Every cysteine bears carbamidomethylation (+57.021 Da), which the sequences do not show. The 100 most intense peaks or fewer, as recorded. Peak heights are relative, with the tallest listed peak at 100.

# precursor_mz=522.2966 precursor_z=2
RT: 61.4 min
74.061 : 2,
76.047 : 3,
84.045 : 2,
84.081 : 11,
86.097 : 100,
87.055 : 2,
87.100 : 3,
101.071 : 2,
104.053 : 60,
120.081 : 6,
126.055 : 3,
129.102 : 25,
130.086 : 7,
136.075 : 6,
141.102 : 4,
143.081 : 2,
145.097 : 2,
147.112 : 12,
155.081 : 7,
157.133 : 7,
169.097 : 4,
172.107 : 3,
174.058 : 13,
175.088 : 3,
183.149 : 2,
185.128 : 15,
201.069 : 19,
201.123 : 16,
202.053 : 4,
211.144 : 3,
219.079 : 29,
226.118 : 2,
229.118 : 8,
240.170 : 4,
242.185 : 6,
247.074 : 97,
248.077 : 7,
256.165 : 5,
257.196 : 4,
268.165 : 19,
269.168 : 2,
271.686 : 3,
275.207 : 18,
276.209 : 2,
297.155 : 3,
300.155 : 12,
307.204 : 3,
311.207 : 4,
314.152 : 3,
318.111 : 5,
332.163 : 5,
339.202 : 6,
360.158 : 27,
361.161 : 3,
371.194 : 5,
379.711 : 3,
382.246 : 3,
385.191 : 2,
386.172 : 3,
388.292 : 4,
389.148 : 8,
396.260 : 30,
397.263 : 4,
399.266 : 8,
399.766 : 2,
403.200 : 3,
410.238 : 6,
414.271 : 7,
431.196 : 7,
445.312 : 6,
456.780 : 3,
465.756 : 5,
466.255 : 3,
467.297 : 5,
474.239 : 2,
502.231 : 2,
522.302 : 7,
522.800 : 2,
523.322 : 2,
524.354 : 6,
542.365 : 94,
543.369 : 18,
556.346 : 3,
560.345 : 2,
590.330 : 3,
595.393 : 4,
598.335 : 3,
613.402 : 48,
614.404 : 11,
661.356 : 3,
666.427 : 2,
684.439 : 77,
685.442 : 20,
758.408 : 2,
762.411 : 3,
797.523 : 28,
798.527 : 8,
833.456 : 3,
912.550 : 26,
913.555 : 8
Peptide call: MDIAAPGLKK, almost certain, 99%
Modified residues: none | Molecular formula: C46H82N12O13S | Monoisotopic mass: 1042.5845 Da | Bond coverage: 9 of 9 | Source protein: Small heat shock protein (hsp20, D8DTJ5) | Taxon: Segatella baroniae | Termini: one end was not made by the enzyme | Stretches of unproven order: none
What each peak is: K-NH3 immonium at 84.08; L/I immonium at 86.10; L/I immonium isotope at 87.10; M immonium at 104.05; y1-H2O at 129.10; y1-NH3 at 130.09; internal AP-CO at 141.10; internal AA at 143.08; y1 at 147.11; internal PG at 155.08; internal IA-CO at 157.13; internal AP at 169.10; internal IA at 185.13; internal DI-CO at 201.12; a2 at 219.08; internal APG at 226.12; internal DI at 229.12; internal LK at 242.19; b2 at 247.07; b2 isotope at 248.08; internal IAA at 256.17; y2-H2O at 257.20; internal PGL at 268.17; internal PGL isotope at 269.17; y5²⁺ at 271.69; y2 at 275.21; y2 isotope at 276.21; internal AAPG at 297.16; internal DIA at 300.16; y6²⁺ at 307.20; a3 at 332.16; internal APGL at 339.20; b3 at 360.16; b3 isotope at 361.16; internal DIAA at 371.19; y3 at 388.29; internal PGLK at 396.26; internal PGLK isotope at 397.26; y8²⁺ at 399.27; y8²⁺ isotope at 399.77; a4 at 403.20; b4 at 431.20; y4 at 445.31; y9²⁺ at 456.78; a5 at 474.24; b5 at 502.23; precursor²⁺ at 522.30; precursor²⁺ isotope at 522.80; y5 at 542.37; y5 isotope at 543.37; y6 at 613.40; y6 isotope at 614.40; y7 at 684.44; y7 isotope at 685.44; y8 at 797.52; y8 isotope at 798.53; y9 at 912.55; y9 isotope at 913.56

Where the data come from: The sample originates from Segatella baroniae B14. Peptides were produced with trypsin as the protease. Mass spectrometer Q Exactive HF, fragmentation HCD.